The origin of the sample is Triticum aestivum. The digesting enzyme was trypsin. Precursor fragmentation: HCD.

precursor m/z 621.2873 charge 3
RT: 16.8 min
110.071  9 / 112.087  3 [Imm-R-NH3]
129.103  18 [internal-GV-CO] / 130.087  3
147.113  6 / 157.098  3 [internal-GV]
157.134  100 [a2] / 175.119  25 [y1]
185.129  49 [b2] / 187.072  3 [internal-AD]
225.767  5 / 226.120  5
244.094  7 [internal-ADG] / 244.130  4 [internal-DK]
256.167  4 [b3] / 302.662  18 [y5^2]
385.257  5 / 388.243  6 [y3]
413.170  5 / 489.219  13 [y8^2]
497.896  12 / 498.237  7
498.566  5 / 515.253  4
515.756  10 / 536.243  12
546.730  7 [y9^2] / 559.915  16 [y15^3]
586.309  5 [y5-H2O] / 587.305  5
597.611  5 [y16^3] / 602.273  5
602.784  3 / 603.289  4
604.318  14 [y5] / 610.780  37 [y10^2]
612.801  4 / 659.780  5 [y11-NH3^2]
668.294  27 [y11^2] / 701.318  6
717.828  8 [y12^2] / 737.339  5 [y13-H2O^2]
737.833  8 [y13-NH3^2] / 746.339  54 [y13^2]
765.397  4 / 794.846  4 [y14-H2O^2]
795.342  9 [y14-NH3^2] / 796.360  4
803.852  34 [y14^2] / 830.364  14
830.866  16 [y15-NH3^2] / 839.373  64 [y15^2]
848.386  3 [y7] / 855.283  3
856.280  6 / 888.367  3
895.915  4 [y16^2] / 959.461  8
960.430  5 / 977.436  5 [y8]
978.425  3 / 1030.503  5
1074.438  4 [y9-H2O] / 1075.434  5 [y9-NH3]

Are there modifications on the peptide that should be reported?
The answer is no.

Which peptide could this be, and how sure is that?
ALADGVDKDEEDSEGRR
Confidence: 0.99
Could also be: n/a